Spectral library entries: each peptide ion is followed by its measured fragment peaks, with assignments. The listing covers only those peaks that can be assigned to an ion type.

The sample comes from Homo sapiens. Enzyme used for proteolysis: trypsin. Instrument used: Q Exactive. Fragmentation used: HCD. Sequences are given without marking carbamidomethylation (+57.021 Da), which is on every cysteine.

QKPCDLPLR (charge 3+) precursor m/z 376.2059
385.255 (I=100) y3;
175.119 (I=88) y1;
120.081 (I=41) b2-H2O++;
373.117 (I=32) int. PCD;
288.203 (I=27) y2;
193.132 (I=23) y3++;
498.339 (I=22) y4;
183.149 (I=15) int. LP-CO;
258.090 (I=14) int. PC;
240.134 (I=13) b2-NH3;
368.228 (I=12) y3-NH3;
239.150 (I=11) b2-H2O;
612.246 (I=11) b5-NH3;
211.144 (I=10) int. LP;
158.092 (I=10) y1-NH3;
271.176 (I=8) y2-NH3;
230.095 (I=8) int. PC-CO;
613.367 (I=8) y5;
367.244 (I=8) y3-H2O;
773.398 (I=7) y6;
306.133 (I=7) b5-H2O++;
435.729 (I=6) y7++;
276.065 (I=5) int. CD;
497.218 (I=4) b4-NH3;
157.108 (I=2) y1-H2O
Estimated confidence: very high

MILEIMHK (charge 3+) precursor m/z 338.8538
217.137 (I=100) a2;
110.072 (I=78) imm. H;
266.161 (I=57) y2-H2O;
284.171 (I=43) y2;
129.102 (I=25) y1-H2O;
415.212 (I=24) y3;
528.295 (I=21) y4;
657.340 (I=18) y5;
245.132 (I=17) b2;
382.191 (I=15) int. IMH;
511.232 (I=14) int. EIMH;
147.113 (I=13) y1;
639.327 (I=13) y5-H2O;
130.086 (I=12) y1-NH3;
770.421 (I=7) y6;
356.217 (I=7) int. ILE;
397.201 (I=5) y3-H2O;
358.215 (I=4) b3;
510.284 (I=4) y4-H2O;
385.712 (I=3) y6++;
320.167 (I=3) y5-H2O++
Estimated confidence: very high

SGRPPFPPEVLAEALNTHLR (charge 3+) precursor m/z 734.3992
642.337 (I=100) b6;
120.081 (I=78) imm. F;
614.338 (I=51) a6;
175.119 (I=50) y1;
1024.553 (I=50) y9;
965.479 (I=49) b9;
824.470 (I=48) y7;
532.779 (I=45) b10++;
953.519 (I=45) y8;
753.438 (I=42) y6;
324.155 (I=42) int. PPE;
640.353 (I=40) y5;
370.199 (I=34) b7++;
301.161 (I=27) b3;
526.308 (I=27) y4;
1064.543 (I=26) b10;
110.071 (I=26) imm. H;
288.203 (I=23) y2;
483.244 (I=23) b9++;
589.323 (I=21) b11++
Estimated confidence: very high

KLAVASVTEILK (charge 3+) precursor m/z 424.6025
231.098 (I=100) int. TE;
129.102 (I=78) y1-H2O;
603.369 (I=70) y5;
147.113 (I=60) y1;
260.196 (I=57) y2;
344.181 (I=52) int. TEI;
412.292 (I=43) b4;
159.112 (I=39) int. SV-CO;
373.278 (I=35) y3;
130.086 (I=34) y1-NH3;
203.102 (I=27) int. TE-CO;
570.360 (I=23) b6;
502.324 (I=22) y4;
483.328 (I=22) b5;
143.118 (I=22) int. AV-CO;
552.352 (I=19) b6-H2O;
199.180 (I=18) int. IL-CO;
242.186 (I=11) b2;
295.212 (I=10) b3-H2O;
171.113 (I=8) int. AV;
242.150 (I=7) int. AVA;
702.432 (I=7) y6;
225.160 (I=7) b2-NH3;
201.124 (I=6) int. VT;
213.086 (I=6) int. TE-H2O;
296.194 (I=6) b3-NH3;
187.108 (I=5) int. SV;
185.128 (I=4) int. LA;
227.175 (I=4) int. IL;
183.113 (I=4) int. VT-H2O
Estimated confidence: very high

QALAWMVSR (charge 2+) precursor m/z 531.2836
175.119 (I=100) y1;
492.259 (I=93) y4;
678.337 (I=85) y5;
182.092 (I=83) b2-H2O;
296.159 (I=66) b3-NH3;
159.091 (I=58) imm. W;
158.092 (I=47) y1-NH3;
749.374 (I=42) y6;
172.108 (I=41) a2;
862.455 (I=39) y7;
361.219 (I=36) y3;
200.103 (I=31) b2;
295.176 (I=29) b3-H2O;
313.187 (I=29) b3;
262.151 (I=28) y2;
367.196 (I=13) b4-NH3;
245.125 (I=9) y2-NH3
Estimated confidence: very high